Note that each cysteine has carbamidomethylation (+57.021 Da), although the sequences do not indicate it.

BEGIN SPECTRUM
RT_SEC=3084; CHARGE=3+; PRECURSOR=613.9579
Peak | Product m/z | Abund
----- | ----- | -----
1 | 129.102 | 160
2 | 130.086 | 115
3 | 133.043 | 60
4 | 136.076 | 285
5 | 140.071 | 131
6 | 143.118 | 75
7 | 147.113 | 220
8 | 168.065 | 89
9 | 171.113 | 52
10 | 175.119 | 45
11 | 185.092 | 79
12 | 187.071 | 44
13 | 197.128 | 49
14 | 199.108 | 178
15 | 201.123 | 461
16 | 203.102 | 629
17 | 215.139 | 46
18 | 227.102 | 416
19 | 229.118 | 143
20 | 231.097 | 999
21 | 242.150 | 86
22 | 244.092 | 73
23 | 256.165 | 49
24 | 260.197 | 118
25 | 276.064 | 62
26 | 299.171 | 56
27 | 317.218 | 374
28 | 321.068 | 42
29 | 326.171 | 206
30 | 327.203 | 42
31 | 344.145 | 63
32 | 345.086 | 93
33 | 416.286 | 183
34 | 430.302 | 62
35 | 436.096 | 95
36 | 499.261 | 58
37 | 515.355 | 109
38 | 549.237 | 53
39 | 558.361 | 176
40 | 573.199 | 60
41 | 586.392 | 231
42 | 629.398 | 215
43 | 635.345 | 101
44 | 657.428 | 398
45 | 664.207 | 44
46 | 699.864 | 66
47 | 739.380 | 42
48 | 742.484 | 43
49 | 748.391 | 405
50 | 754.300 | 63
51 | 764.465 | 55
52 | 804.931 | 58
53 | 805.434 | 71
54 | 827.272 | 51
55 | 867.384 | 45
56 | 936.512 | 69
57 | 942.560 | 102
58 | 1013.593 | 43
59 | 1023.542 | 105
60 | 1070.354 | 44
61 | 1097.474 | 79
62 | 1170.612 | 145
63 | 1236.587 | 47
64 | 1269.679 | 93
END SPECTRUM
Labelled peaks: y1+ +K (147.113) | y2+ +L (260.197) | y3+ +G (317.218) | y4+ +V (416.286) | y5+ +V (515.355) | y6+ +A (586.392) | y7+ +A (657.428) | y10+ +GDI (942.560) | y11+ +A (1013.593) | b2+ +DI (229.118) | b3+ +D (344.145) | b5+ +CC (664.207) | b6+ +Y (827.272) | b9+ +AGD (1070.354) | y1-H2O+ (129.102) | y1-NH3+ (130.086) | a2+ (201.123) | AAV internal (242.150) | AGD internal (244.092) | IAA internal (256.165) | AVVG internal (327.203) | DCC internal (436.096) | imm. C(cam) (133.043) | imm. Y (136.076)
Candidates, best first:
* DIDCCYAGDIAAVVGLK (confident)
Chemical formula: C78H126N20O27S2
Theoretical neutral mass: 1838.8543 Da
Precursor mass error: -1.3 ppm
Share of listed intensity explained: 40%
Bond coverage: 13 of 16
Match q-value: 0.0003
Residues whose order the peaks leave open: D1-I2, G8-D9

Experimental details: The digestion used trypsin. For these measurements the instrument was Q Exactive and fragmentation was done by HCD.